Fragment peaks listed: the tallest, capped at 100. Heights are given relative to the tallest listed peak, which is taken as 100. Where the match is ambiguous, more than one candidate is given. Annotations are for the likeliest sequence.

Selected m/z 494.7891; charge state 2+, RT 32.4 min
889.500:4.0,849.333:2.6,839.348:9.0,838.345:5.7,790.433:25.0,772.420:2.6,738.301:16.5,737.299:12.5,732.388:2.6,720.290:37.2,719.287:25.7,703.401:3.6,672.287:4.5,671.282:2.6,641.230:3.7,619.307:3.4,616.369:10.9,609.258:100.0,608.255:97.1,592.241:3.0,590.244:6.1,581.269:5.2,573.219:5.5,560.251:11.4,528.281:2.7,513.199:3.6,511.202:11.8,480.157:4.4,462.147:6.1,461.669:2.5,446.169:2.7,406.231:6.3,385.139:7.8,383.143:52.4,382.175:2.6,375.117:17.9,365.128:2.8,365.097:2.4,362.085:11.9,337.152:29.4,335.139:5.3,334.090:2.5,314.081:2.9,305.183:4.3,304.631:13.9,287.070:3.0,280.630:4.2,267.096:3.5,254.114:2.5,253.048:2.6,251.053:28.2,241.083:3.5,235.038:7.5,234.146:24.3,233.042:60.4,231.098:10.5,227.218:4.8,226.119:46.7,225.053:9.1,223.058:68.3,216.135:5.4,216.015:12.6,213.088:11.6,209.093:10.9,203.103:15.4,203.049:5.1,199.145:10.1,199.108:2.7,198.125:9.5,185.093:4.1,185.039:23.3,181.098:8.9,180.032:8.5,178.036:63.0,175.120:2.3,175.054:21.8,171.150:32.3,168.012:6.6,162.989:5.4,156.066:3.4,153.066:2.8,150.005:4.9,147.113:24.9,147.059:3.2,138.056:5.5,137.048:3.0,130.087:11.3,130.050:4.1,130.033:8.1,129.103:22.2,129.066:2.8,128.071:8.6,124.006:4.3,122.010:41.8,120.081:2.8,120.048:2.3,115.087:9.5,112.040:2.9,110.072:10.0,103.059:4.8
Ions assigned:
m/z 147.113: y1
m/z 305.183: y3
m/z 406.231: y4
m/z 616.369: y6
m/z 703.401: y7
m/z 790.433: y8
m/z 889.500: y9
m/z 199.145: b2
m/z 129.103: y1-H2O
m/z 130.087: y1-NH3
m/z 772.420: y8-H2O
m/z 171.150: a2
Likeliest peptide: VVSSPLTTGK
Reliability: probable
PTMs: none | Calculated mass: 987.5601 Da | Precursor error: +3.6 ppm | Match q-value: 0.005 | Organism: Danio rerio | Residues whose order the peaks leave open: P5-L6, T8-G9

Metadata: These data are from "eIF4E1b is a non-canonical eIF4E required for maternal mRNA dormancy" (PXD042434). This sample is of Danio rerio origin. The protease here was trypsin. Ion dissociation was performed by HCD.